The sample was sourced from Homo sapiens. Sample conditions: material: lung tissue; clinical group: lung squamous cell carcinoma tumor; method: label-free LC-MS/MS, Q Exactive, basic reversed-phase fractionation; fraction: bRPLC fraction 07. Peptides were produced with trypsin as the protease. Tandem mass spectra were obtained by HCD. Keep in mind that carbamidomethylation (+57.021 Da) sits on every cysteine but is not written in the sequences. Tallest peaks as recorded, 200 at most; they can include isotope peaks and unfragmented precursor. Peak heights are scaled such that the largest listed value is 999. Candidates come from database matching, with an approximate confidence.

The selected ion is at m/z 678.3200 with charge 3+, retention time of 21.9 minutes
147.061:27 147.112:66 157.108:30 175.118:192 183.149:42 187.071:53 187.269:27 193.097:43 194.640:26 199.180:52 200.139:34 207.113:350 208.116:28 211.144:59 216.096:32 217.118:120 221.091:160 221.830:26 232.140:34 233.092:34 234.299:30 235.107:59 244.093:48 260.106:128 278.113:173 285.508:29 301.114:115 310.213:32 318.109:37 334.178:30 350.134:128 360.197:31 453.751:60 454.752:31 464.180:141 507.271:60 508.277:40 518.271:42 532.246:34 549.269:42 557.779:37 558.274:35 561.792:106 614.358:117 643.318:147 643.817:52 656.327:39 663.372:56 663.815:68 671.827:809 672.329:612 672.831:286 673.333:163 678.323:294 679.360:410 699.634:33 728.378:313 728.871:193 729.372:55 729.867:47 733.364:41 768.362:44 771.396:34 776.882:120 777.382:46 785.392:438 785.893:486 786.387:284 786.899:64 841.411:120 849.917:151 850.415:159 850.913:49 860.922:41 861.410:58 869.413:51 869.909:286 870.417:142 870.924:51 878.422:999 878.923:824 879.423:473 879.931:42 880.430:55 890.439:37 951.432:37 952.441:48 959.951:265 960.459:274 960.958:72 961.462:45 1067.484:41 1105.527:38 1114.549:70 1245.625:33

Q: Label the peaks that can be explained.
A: 175.118 (y1+ +R); 232.140 (y2+ +G); 360.197 (y3+ +Q); 507.271 (y4+ +F); 663.372 (y5+ +R); 453.751 (y7++ +KD); 518.271 (y8++ +E); 561.792 (y9++ +S); 643.318 (y10++ +Y); 671.827 (y11++ +G); 728.378 (y12++ +I); 785.392 (y13++ +N); 849.917 (y14++ +E); 878.422 (y15++ +G); 959.951 (y16++ +Y); 278.113 (b2+ +[+43.0058]-AY); 464.180 (b4+ +GE); 157.108 (y1-H2O+); 1105.527 (y9-NH3+); 776.882 (y13-NH3++); 841.411 (y14-NH3++); 869.413 (y15-H2O++); 869.909 (y15-NH3++); 951.432 (y16-NH3++); 260.106 (b2-H2O+); 678.323 (parent+++); 187.071 (int GE); 193.097 (int YG-CO); 216.096 (int EN-CO); 221.091 (int YG); 244.093 (int EN); 301.114 (int GEN); 334.178 (int IGY); 350.134 (int YGE); 508.277 (y4+ 13C); 643.817 (y10++ 13C); 672.329 (y11++ 13C); 672.831 (y11++ 13C2); 673.333 (y11++ 13C3); 777.382 (y13-NH3++ 13C); 785.893 (y13++ 13C); 850.415 (y14++ 13C); 850.913 (y14++ 13C2); 870.417 (y15-NH3++ 13C); 870.924 (y15-NH3++ 13C2); 878.923 (y15++ 13C); 879.423 (y15++ 13C2); 879.931 (y15++ 13C3); 960.459 (y16++ 13C); 960.958 (y16++ 13C2); 961.462 (y16++ 13C3)

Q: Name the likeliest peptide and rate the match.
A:
* [+43.0058]-AYGENIGYSEKDRFQGR	0.99

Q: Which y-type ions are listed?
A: y1, y2, y3, y4, y5, y7, y8, y9, y10, y11, y12, y13, y14, y15 and y16.

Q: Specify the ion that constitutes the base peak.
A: The signal at m/z 878.422 corresponds to y15++, namely the last 15 residues (GENIGYSEKDRFQGR), charge 2+.

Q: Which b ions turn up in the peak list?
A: b2 and b4.

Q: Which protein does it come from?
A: Sodium/potassium-transporting ATPase subunit beta-1 (ATP1B1, P05026), residues 278 to 294.